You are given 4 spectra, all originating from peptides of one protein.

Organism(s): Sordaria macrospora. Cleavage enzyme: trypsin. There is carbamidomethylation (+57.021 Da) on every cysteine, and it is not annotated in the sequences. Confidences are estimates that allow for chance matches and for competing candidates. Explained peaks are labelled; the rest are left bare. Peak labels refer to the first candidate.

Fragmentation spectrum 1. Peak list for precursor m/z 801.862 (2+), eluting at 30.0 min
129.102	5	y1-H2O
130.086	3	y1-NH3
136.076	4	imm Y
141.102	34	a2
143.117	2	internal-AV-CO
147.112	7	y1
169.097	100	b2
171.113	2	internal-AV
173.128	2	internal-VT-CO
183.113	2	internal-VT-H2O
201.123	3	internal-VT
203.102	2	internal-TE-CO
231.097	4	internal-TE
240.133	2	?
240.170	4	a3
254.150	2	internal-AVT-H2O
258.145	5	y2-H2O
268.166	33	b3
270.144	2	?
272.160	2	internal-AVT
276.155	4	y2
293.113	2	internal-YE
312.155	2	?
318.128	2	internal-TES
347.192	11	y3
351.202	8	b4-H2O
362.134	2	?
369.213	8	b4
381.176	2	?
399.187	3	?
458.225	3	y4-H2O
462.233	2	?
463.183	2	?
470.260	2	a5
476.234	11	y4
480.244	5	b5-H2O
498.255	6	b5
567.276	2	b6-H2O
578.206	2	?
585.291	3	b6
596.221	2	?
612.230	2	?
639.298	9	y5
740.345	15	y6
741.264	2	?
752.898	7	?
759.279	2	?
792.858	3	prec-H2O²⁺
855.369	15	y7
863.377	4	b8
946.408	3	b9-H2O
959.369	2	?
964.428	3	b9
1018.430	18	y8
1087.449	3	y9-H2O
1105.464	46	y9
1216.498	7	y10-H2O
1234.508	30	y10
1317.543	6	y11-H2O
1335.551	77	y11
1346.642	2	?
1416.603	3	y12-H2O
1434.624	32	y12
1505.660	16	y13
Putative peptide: PAVTESYDTYEAEK (0.99)

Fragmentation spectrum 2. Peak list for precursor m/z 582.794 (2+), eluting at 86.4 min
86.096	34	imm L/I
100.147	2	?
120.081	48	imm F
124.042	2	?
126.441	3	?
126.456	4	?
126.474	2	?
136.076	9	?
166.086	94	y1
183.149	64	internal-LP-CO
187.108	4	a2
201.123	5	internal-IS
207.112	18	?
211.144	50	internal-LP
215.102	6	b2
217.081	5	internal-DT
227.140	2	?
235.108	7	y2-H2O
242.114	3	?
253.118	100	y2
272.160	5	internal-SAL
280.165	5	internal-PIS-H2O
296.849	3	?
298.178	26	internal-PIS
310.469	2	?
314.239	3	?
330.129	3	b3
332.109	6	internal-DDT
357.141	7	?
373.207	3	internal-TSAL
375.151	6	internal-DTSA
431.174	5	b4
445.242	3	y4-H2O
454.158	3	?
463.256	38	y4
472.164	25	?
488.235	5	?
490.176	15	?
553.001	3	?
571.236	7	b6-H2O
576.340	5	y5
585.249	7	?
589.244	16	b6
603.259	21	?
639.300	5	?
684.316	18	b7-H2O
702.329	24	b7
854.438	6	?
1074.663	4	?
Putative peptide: VDDTSALPISF (0.99)

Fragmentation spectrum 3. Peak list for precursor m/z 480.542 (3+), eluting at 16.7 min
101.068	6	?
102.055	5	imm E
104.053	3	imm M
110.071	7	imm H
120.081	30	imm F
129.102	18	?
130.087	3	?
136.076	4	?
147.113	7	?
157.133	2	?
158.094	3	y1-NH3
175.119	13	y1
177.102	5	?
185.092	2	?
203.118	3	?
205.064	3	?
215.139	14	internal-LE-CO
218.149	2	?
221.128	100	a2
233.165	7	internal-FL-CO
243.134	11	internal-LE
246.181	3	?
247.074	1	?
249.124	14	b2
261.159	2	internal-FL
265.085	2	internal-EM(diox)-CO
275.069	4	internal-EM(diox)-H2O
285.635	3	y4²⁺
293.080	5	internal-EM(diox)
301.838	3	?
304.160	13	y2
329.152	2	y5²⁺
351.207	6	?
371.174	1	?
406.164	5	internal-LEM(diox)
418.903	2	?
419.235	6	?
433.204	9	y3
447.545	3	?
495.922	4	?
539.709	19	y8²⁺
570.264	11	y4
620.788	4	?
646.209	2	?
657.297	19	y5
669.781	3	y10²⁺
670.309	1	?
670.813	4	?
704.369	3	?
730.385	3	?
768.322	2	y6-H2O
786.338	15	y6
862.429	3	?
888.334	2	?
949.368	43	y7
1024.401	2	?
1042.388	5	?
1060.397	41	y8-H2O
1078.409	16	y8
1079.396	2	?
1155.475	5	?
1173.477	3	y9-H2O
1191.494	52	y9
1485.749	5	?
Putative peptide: TFLEM(diox)ESHEER (0.90)

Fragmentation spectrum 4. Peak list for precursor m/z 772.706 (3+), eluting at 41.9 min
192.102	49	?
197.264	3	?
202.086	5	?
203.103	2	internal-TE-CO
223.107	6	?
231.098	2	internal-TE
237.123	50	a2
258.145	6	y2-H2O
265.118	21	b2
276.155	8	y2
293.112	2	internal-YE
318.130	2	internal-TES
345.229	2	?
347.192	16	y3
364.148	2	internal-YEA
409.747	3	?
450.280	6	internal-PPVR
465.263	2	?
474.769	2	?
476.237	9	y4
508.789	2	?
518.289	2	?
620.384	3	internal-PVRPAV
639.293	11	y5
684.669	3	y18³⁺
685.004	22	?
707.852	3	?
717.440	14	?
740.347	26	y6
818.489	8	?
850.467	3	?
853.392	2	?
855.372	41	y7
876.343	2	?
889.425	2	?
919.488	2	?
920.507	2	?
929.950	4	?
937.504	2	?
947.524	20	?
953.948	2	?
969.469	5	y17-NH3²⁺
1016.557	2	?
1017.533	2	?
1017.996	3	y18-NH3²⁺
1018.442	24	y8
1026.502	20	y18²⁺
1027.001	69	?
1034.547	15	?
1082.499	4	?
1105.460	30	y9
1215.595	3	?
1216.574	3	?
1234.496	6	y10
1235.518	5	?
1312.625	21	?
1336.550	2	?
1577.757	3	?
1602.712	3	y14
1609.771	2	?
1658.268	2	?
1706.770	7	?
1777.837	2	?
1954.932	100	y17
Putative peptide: YTPPVRPAVTESYDTYEAEK (0.99)

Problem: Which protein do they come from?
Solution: Coatomer subunit delta (SMACR_01924, A0A8S8ZHH7).

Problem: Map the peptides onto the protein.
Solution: TFLEMESHEER (132-142), YTPPVRPAVTESYDTYEAEK (190-209), PAVTESYDTYEAEK (196-209), VDDTSALPISF (373-383).

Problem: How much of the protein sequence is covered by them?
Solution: 8% coverage, from 42 of 513 residues.